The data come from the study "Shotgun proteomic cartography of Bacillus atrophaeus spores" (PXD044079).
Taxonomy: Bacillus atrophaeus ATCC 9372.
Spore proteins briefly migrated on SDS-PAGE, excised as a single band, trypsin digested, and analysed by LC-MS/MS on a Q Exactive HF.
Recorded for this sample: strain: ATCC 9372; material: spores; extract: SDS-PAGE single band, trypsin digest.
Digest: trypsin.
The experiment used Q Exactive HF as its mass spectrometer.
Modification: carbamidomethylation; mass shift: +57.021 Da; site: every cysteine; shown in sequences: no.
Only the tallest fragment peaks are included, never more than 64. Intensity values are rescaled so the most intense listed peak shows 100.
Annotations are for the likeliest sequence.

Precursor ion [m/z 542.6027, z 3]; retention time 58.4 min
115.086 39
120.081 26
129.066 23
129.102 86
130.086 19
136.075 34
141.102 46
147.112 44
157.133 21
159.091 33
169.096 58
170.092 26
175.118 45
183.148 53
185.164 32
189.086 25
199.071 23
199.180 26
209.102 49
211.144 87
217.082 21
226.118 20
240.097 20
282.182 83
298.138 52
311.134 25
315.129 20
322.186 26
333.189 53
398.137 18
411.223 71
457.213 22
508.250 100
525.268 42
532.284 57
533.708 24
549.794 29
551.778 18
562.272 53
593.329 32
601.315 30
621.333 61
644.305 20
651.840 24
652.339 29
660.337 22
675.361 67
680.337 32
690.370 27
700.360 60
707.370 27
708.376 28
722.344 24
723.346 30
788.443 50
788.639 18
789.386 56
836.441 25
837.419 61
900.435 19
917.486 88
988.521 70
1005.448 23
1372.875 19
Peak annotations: 129.102 -> y1-18, 130.086 -> y1-17, 147.112 -> y1, 159.091 -> imm(W), 209.102 -> b2, 226.118 -> b4^2, 322.186 -> b3, 333.189 -> y2, 508.250 -> b5, 532.284 -> y4, 621.333 -> b6, 660.337 -> y5, 789.386 -> y6, 1005.448 -> y8
Best hit: HAIEGLSEEQAQWK (99%)
Modified residues: none; Elemental formula: C71H108N20O24; Calculated monoisotopic mass: 1624.7845 Da; Precursor error: +1.1 ppm; Bonds covered: 10 of 13; Measured neutral mass: 1624.786 Da; Residues the ladder does not order: H1-A2, S7-E8, A11-Q12